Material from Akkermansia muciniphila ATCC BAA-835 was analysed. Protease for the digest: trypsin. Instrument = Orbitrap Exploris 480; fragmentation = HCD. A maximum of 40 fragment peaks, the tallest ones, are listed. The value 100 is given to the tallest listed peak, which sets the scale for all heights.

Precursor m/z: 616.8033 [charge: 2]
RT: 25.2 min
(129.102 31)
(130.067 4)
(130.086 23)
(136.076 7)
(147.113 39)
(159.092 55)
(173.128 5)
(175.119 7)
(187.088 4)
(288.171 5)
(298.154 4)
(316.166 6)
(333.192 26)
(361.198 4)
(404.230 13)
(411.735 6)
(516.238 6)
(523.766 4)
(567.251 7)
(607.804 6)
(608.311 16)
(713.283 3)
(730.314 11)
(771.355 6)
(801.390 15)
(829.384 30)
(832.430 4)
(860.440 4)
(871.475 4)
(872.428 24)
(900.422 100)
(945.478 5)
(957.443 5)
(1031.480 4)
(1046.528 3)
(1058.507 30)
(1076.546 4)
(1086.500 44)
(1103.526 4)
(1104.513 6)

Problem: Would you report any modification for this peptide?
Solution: Yes. Present: cyclisation to pyroglutamate on the N-terminus.

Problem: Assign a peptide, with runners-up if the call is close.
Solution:
1. [Gln->pyro-Glu]-QPSDRYVAWK (90%)

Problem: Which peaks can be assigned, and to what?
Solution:
- 147.113: y_1 +K
- 333.192: y_2 +W
- 404.230: y_3 +A
- 411.735: y_6^2 +RYV
- 567.251: b_5
- 730.314: b_6 +Y
- 829.384: b_7 +V
- 900.422: b_8 +A
- 1086.500: b_9 +W
- 129.102: y_1-18
- 130.086: y_1-17
- 316.166: y_2-17
- 713.283: b_6-17
- 801.390: a_7
- 872.428: a_8
- 1058.507: a_9
- 607.804: parent-18^2
- 136.076: Y immonium
- 159.092: W immonium

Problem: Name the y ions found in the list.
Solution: y1, y2, y3 and y6.

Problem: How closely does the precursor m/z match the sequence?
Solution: m/z (calc) = 616.8066; error = -5.3 ppm.

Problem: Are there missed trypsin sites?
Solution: Uncut after R5; total 1.